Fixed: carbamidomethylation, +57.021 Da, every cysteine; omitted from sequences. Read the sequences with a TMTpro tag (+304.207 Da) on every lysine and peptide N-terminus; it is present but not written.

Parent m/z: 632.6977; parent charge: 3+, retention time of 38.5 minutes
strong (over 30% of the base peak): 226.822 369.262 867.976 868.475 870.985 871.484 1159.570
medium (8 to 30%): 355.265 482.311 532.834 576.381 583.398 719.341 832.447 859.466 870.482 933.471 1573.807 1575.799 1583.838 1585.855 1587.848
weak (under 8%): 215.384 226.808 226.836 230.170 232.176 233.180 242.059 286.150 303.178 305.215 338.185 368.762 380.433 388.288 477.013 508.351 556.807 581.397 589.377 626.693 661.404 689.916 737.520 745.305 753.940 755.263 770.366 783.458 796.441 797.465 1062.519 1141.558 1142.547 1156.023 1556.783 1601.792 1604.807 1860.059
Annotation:
m/z 286.15: y2-NH3
m/z 303.18: y2
m/z 305.22: whole tag
m/z 369.26: b1++
m/z 482.31: b3++
m/z 532.83: b4++
m/z 589.38: b5++
m/z 626.69: parent-H2O+++
m/z 661.40: b7++
m/z 689.92: b8++
m/z 719.34: y7
m/z 737.52: b1
m/z 753.94: b9++
m/z 797.47: b10++
m/z 933.47: y9
m/z 1062.52: y10
m/z 1141.56: y11-H2O
m/z 1142.55: y11-NH3
m/z 1159.57: y11
Rank 1: KPETLSGGQSQR
Certainty: 0.99
PTMs: only the fixed ones
Molecular formula: C68[13C]14H140N20[15N]4O26
Calculated mass: 1895.0722 Da
Share of listed intensity explained: 30%
Protein match: Spermidine/putrescine transport ATP-binding protein potA (Bd1419, Q6MN44)
Organism: Bdellovibrio bacteriovorus
Measured neutral mass: 1895.071 Da

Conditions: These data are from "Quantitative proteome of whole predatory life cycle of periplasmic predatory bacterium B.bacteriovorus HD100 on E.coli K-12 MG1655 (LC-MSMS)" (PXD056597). The sample under study is from Bdellovibrio bacteriovorus HD100. Experimental condition: strain: HD100 and K-12 MG1655; material: cell pellet; genotype: wild type; medium: Ca/HEPES buffer. Digest: trypsin. Recorded on Orbitrap Fusion Lumos.